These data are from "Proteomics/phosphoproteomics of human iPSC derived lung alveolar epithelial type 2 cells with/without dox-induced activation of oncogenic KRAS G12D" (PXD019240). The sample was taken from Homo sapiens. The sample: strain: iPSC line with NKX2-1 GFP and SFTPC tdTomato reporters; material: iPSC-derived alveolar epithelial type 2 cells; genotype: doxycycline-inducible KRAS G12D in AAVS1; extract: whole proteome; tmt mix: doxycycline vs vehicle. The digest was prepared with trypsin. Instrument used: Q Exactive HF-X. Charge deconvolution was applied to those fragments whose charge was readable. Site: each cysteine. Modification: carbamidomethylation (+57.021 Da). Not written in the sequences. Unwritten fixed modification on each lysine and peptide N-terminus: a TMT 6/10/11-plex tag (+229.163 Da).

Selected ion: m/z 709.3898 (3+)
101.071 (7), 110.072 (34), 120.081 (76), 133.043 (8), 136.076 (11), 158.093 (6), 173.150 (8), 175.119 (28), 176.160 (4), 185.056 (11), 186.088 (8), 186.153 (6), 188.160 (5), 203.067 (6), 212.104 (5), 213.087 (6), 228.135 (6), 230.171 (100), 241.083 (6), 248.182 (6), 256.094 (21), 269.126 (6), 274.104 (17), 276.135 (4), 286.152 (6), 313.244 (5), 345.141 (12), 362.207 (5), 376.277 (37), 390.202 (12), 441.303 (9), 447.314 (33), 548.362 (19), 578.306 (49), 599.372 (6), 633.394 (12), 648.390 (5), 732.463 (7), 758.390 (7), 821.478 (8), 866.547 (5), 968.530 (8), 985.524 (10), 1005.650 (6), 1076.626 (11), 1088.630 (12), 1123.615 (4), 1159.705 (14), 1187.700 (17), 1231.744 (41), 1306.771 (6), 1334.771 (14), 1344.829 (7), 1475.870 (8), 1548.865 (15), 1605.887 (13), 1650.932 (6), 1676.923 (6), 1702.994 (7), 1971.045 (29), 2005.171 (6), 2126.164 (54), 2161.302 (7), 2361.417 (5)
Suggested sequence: CLGKNGVFVDGAFQR (99%)
PTMs: only the fixed ones; Chemical formula: C89[13C]8H154N24[15N]2O25S; Calculated monoisotopic mass: 2125.1508 Da; Explained intensity: 48%; Cleavages seen: 8 of 14; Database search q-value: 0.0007; Protein match: Forkhead box protein K1 (FOXK1, P85037); Species: Homo sapiens; Measured neutral mass: 2125.148 Da
What each peak is:
y1 +R 175.119
y5 578.306
b1 +C 390.202
b6 1088.630
b7 +V 1187.700
b8 +F 1334.771
b10 +VD 1548.865
b11 +G 1605.887
b12 +A 1676.923
y1-NH3 158.093
y2-NH3 286.152
a1 362.207
a7 1159.705
a8 1306.771
precursor 2126.164
int GAF 276.135
Imm-Q 101.071
Imm-F 120.081
Imm-C(cam) 133.043
intact tag 230.171